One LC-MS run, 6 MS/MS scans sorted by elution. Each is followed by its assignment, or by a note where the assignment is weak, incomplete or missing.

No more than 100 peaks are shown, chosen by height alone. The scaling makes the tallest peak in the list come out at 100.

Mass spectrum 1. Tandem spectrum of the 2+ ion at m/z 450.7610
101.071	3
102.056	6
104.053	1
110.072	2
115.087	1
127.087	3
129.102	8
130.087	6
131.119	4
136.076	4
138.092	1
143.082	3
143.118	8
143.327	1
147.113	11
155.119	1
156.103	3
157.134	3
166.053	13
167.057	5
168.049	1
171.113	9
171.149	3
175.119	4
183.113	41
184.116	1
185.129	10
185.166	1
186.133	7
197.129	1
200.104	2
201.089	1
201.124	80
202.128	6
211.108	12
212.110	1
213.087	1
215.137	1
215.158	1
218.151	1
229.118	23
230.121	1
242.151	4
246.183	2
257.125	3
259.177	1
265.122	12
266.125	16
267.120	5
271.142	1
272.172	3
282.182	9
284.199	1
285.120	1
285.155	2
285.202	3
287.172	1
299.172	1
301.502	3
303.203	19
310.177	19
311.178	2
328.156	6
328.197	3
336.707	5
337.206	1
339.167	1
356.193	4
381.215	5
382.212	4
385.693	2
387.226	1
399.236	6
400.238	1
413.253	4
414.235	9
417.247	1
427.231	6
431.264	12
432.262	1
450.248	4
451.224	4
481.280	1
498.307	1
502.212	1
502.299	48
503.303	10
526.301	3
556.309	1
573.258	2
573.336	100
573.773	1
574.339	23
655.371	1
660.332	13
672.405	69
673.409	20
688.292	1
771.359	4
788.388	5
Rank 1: EVVAAQGVK 0.99
Intensity explained: 69%
Protein match: Eukaryotic translation initiation factor 5B (EIF5B, A0A8V0YTY9)
Protein's organism: Gallus gallus
Order taken from the database: E1-V2
Annotation: Q immonium (101.071); a1 (102.056); internal AA-CO (115.087); y1-H2O (129.102); y1-NH3 (130.087); internal AA (143.082); internal VA-CO (143.118); y1 (147.113); internal VA (171.113); internal AQ (200.104); a2 (201.124); a2 M+1 (202.128); b2-H2O (211.108); b2-H2O M+1 (212.110); b2 (229.118); b2 M+1 (230.121); internal VAA (242.151); y2 (246.183); internal AQG (257.125); internal AAQ (271.142); internal QGV (285.155); y6²⁺ (287.172); y3 (303.203); b3-H2O (310.177); b3-H2O M+1 (311.178); y7-NH3²⁺ (328.197); y7²⁺ (336.707); y7²⁺ M+1 (337.206); internal AQGV (356.193); b4-H2O (381.215); y4-H2O (413.253); y4-NH3 (414.235); y4 (431.264); y5 (502.299); y5 M+1 (503.303); y6-NH3 (556.309); y6 (573.336); y6 M+1 (574.339); y7 (672.405); y7 M+1 (673.409)

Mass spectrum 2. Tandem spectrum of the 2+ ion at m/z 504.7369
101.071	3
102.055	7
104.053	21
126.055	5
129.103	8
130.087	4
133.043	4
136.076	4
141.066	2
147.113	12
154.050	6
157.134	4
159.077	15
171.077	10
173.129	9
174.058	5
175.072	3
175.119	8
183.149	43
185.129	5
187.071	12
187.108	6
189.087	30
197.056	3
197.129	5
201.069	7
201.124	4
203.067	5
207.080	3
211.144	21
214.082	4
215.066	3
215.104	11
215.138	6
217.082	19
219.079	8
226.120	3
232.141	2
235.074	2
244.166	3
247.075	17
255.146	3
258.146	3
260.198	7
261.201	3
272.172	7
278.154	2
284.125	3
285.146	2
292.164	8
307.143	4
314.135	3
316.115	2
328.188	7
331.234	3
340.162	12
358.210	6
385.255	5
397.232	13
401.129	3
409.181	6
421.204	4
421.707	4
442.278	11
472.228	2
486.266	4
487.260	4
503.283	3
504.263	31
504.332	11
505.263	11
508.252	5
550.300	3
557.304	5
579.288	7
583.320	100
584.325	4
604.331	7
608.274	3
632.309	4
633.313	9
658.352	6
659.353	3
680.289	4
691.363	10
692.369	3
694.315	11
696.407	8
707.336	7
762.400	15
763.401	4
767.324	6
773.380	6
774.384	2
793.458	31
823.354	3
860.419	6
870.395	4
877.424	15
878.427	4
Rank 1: MDASTGDAIK 0.95
Intensity explained: 17%
Order taken from the database: T5-D7
Annotation: M immonium (104.053); y1-H2O (129.103); y1-NH3 (130.087); y1 (147.113); a2 (219.079); b2 (247.075); y2 (260.198); y2 M+1 (261.201); y3 (331.234); y6 (604.331); y7 (691.363); y7 M+1 (692.369); y8 (762.400); y8 M+1 (763.401); y9 (877.424); y9 M+1 (878.427)

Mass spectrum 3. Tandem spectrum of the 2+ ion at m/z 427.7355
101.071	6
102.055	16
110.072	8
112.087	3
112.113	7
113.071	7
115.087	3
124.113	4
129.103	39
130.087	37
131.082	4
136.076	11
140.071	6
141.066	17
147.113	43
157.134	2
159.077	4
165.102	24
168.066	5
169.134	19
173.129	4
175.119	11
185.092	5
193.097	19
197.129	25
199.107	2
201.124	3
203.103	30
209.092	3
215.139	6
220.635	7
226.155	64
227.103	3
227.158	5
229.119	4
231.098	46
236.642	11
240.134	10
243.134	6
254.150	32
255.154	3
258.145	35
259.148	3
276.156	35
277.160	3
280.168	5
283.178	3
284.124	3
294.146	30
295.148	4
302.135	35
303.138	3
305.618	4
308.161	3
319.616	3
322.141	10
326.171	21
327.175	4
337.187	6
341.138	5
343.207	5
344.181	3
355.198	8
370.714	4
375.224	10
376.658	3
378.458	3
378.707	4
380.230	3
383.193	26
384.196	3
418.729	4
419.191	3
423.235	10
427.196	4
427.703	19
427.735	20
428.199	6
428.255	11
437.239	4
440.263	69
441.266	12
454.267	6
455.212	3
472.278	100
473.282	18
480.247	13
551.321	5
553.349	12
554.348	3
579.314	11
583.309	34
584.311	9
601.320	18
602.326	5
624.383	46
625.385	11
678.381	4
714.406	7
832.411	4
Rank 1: no peptide assigned
Seems to contain ions of: TEALPPAR/2 at m/z 427.74, with y1 (175.119); b2 (231.098); b3 (302.135); y3 (343.207); y4 (440.263); y5 (553.349); y6 (624.383)

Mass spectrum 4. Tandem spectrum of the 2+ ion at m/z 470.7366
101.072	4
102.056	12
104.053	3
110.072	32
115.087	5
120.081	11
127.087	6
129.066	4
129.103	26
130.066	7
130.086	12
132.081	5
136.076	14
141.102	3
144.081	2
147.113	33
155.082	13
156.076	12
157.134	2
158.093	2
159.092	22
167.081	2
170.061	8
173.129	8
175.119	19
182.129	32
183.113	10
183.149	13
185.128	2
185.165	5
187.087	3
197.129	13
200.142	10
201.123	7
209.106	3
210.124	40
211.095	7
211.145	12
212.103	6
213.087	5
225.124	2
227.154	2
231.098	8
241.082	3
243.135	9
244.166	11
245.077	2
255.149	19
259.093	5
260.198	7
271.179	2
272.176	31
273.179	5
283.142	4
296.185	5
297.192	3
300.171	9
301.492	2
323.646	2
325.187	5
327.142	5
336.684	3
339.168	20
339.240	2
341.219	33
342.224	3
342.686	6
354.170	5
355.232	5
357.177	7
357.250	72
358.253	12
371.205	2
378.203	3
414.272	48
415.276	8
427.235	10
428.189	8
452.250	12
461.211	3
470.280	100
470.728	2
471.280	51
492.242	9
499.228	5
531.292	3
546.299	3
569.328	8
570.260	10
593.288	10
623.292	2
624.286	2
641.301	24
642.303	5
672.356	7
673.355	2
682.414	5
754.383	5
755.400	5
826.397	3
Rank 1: unidentified

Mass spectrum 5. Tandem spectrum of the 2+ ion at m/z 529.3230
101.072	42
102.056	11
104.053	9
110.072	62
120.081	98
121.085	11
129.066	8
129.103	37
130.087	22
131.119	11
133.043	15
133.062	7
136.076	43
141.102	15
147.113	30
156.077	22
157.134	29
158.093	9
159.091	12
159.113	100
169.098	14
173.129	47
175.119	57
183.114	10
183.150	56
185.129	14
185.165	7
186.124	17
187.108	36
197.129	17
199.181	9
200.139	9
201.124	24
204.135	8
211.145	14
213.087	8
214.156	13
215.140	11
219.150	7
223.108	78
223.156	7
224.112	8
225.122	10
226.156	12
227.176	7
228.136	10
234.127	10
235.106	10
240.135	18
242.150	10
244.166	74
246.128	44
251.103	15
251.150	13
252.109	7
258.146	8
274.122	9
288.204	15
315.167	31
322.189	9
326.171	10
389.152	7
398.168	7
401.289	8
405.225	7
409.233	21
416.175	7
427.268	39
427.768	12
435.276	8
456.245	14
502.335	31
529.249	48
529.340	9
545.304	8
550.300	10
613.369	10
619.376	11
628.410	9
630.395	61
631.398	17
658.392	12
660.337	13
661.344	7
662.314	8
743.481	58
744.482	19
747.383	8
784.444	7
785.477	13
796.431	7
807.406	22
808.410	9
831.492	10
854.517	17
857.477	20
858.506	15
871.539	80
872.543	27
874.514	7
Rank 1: SVQIQTLLR 0.98
Intensity explained: 33%
Protein match: Transmembrane p24 trafficking protein 5 (TMED5, A0A8V0ZM00)
Protein's organism: Gallus gallus
Order taken from the database: S1-V2
Annotation: Q immonium (101.072); y1-NH3 (158.093); a2 (159.113); b2-H2O (169.098); y1 (175.119); b2 (187.108); y2 (288.204); b3 (315.167); y3 (401.289); y7-H2O²⁺ (427.268); y7-H2O²⁺ M+1 (427.768); y4 (502.335); y5-NH3 (613.369); y5 (630.395); y5 M+1 (631.398); y6 (743.481); y6 M+1 (744.482); y7-NH3 (854.517); y7 (871.539); y7 M+1 (872.543)

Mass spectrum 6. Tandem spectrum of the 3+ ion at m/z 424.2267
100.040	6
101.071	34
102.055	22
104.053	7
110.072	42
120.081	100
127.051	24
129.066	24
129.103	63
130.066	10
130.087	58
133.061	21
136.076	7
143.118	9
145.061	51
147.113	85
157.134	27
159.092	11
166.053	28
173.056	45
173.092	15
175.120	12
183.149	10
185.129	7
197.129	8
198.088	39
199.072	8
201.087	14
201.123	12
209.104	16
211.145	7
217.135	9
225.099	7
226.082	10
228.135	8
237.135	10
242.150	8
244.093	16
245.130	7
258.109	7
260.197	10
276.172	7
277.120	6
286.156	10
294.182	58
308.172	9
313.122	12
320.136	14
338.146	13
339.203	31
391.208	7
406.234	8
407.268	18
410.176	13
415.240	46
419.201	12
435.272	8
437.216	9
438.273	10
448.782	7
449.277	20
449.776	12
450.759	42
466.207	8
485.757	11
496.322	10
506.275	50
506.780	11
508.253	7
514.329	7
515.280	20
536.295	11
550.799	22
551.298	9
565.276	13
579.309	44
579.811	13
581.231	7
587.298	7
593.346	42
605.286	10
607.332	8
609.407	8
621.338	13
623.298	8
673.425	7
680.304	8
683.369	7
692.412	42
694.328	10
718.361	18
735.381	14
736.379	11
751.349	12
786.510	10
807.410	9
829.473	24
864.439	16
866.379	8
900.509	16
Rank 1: [Acetyl]-GAAEARALWQR 0.75; other 0.25
Annotation: b1 (100.040); Q immonium (101.071); E immonium (102.055); W immonium (159.092); y1 (175.120); y3²⁺ (245.130); y6²⁺ (415.240); y7²⁺ (450.759); y8-H2O²⁺ (506.275); y8-H2O²⁺ M+1 (506.780); y8²⁺ (515.280); y9²⁺ (550.799); y9²⁺ M+1 (551.298); y6 (829.473); y7 (900.509)

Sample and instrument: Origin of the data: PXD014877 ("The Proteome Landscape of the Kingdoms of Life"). Sample conditions: organism: Gallus gallus; fraction: high-pH fraction 7. Cleaved with trypsin. Tandem mass spectra were obtained on Q Exactive by means of HCD fragmentation.